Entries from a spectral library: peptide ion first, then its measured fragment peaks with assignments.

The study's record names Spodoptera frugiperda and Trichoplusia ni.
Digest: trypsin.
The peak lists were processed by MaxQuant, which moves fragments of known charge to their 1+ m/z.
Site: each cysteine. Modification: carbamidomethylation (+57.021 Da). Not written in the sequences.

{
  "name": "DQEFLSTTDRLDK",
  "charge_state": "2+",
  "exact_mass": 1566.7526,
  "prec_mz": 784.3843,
  "peaks": [[133.06, 15], [145.64, 3], [147.11, 4, "y1"], [147.36, 3], [147.39, 7], [147.41, 12], [147.43, 4], [162.48, 3], [178.18, 4], [178.20, 4], [180.29, 3], [190.50, 3], [197.89, 3], [221.38, 3], [227.07, 6, "b2-17"], [238.59, 3], [244.09, 45, "b2"], [262.14, 3, "y2"], [277.12, 3, "int EF"], [284.99, 3], [338.10, 4], [356.11, 14, "b3-17"], [373.14, 54, "b3"], [492.22, 5], [502.19, 8, "b4-18"], [520.20, 16, "b4"], [531.33, 5, "y4"], [663.35, 5], [747.40, 4, "y6"], [789.37, 6], [807.39, 4], [848.45, 16, "y7"], [920.46, 5], [935.48, 100, "y8"], [1048.56, 54, "y9"], [1195.63, 60, "y10"], [1322.57, 4], [1324.68, 30, "y11"], [1326.66, 6]]
}
Certainty: very high